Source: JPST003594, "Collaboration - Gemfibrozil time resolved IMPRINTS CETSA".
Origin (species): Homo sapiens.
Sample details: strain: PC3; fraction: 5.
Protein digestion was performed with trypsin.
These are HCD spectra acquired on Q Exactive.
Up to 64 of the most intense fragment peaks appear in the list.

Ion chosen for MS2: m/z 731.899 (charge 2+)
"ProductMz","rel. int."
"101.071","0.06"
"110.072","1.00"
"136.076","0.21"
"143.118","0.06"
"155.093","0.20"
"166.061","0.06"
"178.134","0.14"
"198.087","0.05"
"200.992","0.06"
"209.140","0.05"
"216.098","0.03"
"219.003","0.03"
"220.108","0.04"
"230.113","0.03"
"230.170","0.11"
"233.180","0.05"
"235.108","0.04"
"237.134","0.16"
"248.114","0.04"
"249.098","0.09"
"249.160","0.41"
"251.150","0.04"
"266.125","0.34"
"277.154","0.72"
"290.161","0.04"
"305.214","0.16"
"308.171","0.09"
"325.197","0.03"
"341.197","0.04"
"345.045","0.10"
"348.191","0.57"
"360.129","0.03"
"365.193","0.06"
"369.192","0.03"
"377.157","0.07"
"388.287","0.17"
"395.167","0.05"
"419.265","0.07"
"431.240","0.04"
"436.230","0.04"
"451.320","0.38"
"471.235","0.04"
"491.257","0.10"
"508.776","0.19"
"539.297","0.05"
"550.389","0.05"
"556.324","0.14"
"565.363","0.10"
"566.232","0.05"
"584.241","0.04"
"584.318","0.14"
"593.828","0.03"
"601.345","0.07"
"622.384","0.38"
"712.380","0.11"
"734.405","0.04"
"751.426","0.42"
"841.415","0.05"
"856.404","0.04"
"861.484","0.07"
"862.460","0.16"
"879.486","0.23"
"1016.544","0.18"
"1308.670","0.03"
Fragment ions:
  451.320 y1 +K[+304.2071]
  565.363 y2 +N
  622.384 y3 +G
  751.426 y4 +E
  879.486 y5 +Q
  1016.544 y6 +H
  508.776 y6 2+
  593.828 y8 2+ +AV
  277.154 b2 +LY
  348.191 b3 +A
  584.318 b5 +VH
  712.380 b6 +Q
  841.415 b7 +E
  734.405 y4-NH3
  862.460 y5-NH3
  431.240 y5-H2O 2+
  249.160 a2
  556.324 a5
  209.140 int(VH-CO)
  235.108 int(YA)
  237.134 int(VH)
  266.125 int(HQ)
  308.171 int(AVH)
  365.193 int(VHQ)
  377.157 int(HQE-H2O)
  395.167 int(HQE)
  436.230 int(AVHQ)
  471.235 int(YAVH)
  101.071 immonium Q
  110.072 immonium H
  136.076 immonium Y
  305.214 intact tag
Proposed peptide: LYAVHQEGNK[+304.2071], 99%
PTMs: a TMTpro tag on K10
Molecular formula: C59[13C]7H104N16[15N]2O19
Intensity explained: 77%
Order taken from the database: L1-Y2